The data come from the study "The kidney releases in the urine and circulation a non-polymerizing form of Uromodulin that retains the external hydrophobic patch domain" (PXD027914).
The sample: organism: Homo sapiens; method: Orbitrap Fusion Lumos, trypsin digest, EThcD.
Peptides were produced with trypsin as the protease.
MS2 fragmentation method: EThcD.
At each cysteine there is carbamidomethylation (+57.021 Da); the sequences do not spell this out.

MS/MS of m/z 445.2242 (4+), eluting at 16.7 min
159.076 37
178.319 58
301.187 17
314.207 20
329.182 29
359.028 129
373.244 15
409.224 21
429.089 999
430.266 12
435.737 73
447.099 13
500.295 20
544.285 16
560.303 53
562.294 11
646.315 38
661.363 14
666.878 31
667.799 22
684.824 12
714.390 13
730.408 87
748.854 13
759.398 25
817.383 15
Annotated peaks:
684.824 → z(13)^2
748.854 → z(15)^2 +AG
817.383 → z(16)^2 +H
646.315 → b(13)-NH3^2
Proposed sequence: KHAGEFNAGPDIAASHR (0.60)
Observed mass: 1776.868 Da